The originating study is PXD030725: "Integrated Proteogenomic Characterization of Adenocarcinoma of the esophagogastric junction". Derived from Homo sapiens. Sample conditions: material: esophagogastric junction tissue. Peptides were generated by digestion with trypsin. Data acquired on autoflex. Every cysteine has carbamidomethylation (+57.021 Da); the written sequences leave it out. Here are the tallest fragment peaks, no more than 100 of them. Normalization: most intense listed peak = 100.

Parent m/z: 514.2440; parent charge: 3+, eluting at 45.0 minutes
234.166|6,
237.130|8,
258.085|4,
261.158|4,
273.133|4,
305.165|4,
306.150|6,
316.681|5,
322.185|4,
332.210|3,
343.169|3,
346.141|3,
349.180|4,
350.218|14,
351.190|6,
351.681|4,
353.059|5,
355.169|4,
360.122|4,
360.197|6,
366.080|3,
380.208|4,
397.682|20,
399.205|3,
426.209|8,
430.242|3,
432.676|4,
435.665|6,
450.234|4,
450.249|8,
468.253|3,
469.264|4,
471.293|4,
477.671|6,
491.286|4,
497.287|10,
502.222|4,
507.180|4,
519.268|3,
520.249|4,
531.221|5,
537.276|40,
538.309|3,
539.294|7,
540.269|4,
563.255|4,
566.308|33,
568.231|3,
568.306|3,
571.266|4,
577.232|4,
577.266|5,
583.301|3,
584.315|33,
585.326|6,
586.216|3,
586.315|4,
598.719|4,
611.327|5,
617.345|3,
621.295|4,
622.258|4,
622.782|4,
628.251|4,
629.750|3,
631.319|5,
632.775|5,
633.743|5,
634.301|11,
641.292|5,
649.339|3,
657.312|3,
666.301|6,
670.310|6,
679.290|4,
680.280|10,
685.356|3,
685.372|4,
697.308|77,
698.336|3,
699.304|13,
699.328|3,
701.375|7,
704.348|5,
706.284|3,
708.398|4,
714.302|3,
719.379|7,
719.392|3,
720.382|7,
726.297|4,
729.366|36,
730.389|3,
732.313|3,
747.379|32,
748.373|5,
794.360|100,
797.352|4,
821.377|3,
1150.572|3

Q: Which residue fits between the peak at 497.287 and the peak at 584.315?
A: The distance between the peaks is 87.028, which fits the residue mass of serine (S), 87.032.

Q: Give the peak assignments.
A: 322.185 is y2 +FR, 450.249 is y3 +Q, 537.276 is y4 +S, 697.308 is y5 +C, 794.360 is y6 +P, 397.682 is y6++, 237.130 is b2 +VH, 350.218 is b3 +L, 497.287 is b4 +F, 584.315 is b5 +S, 747.379 is b6 +Y, 305.165 is y2-NH3, 519.268 is y4-H2O, 520.249 is y4-NH3, 679.290 is y5-H2O, 680.280 is y5-NH3, 332.210 is b3-H2O, 566.308 is b5-H2O, 729.366 is b6-H2O, 261.158 is int(LF)

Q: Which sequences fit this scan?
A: VHLFSYPCSQFR, probability 0.99

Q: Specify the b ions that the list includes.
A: b2, b3, b4, b5 and b6.